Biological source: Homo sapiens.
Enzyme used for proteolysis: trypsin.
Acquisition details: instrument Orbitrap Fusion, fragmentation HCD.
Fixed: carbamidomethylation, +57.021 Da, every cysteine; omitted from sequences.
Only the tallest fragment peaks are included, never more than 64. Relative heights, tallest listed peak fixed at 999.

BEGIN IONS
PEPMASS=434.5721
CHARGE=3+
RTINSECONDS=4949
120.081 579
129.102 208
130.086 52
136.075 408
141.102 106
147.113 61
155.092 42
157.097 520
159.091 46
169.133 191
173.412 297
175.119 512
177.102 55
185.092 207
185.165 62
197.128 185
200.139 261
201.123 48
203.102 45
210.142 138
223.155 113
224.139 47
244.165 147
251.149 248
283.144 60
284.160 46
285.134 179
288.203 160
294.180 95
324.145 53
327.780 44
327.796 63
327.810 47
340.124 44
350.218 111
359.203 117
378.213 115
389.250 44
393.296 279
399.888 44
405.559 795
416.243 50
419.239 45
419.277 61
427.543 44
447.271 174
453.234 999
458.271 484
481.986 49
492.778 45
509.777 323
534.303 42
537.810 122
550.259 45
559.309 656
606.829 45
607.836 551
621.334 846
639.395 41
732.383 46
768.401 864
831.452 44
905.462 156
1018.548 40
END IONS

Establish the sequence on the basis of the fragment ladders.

The neutral mass of the precursor (m/z 434.5721, 3+) is 1300.694 Da.

Series: y; read from: C-terminus; start: water plus a proton (19.018):
y2 203.102: +184.084 = maybe P + S; order not shown
y3 359.203: +156.101 = R
y4 458.271: +99.068 = V
y5 621.334: +163.063 = Y
y6 768.401: +147.067 = F
y7 905.462: +137.061 = H
y8 1018.548: +113.086 = L/I
Last y ion to whole peptide (MH+): 283.15 = unidentified residues

The b series is read from the N-terminus and starts from a proton (1.007):
b2 185.092: +184.085 = maybe P + S; order not shown
b3 284.160: +99.068 = V
b5 534.303: +250.143 = maybe H + L/I; order not shown

What the steps support is <gap 184.085>VLHFYVR<gap 184.084>; they leave the rest open. Mass does not tell L from I, so L stands for either.

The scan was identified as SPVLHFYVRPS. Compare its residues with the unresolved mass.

SP weighs 184.085, for the gap of 184.085.
PS weighs 184.085, for the gap of 184.084.
Whole peptide: calculated 1300.693 Da, measured 1300.694.

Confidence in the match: near certain
Peak assignments:
F immonium 120.081
Y immonium 136.075
a2 157.097
int PV-CO 169.133
b2 185.092
int PV 197.128
y2 203.102
int LH-CO 223.155
int LH 251.149
b3 284.160
int HF 285.134
int VLH 350.218
y3 359.203
y10^3 405.559
int YVR 419.239
int PVLH 447.271
y7^2 453.234
y4 458.271
y8^2 509.777
b5 534.303
y9^2 559.309
y10^2 607.836
y5 621.334
y6 768.401
y7 905.462
y8 1018.548